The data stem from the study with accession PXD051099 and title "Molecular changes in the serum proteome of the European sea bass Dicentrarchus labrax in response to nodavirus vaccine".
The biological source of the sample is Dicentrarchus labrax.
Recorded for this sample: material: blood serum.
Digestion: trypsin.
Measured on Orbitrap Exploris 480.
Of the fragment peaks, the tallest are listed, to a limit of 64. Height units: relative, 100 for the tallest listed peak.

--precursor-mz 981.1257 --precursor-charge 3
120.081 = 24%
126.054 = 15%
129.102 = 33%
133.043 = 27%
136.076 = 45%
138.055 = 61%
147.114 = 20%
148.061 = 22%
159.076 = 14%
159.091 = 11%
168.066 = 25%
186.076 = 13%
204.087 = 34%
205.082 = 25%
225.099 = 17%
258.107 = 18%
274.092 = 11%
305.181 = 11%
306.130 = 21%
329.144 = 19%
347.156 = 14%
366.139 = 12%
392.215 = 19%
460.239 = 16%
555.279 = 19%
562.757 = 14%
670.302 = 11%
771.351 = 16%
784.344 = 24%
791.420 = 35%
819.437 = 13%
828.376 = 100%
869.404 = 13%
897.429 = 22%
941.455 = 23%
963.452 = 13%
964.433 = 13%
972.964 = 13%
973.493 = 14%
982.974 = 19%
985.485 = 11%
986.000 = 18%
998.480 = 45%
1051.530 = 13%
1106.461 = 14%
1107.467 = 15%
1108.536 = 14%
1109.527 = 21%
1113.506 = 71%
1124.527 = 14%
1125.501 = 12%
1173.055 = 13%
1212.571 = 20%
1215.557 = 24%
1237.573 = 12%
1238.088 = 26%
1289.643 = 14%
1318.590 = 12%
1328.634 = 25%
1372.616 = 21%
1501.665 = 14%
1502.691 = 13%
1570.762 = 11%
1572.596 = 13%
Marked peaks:
828.376,y8
1113.506,y11
998.480,y10
136.076,imm Y
129.102,y1-H2O
133.043,imm C(cam)
941.455,y9
1372.616,y13
147.114,y1
1212.571,y12
329.144,b4-H2O
392.215,y4
555.279,y5
258.107,b3-H2O
771.351,y7
460.239,b5
1501.665,y14
347.156,b4
963.452,b17-H2O²⁺
670.302,y6
305.181,y3
Ranking: {"SSTALYEKNGYLLEC[Carbamidomethyl]VN[Deamidated]GIGTDYSGTK": 0.75, "SSTALYEKN[Deamidated]GYLLEC[Carbamidomethyl]VNGIGTDYSGTK": 0.20}
Too few site-determining ions to place the modification firmly.
Measured neutral mass: 2940.355 Da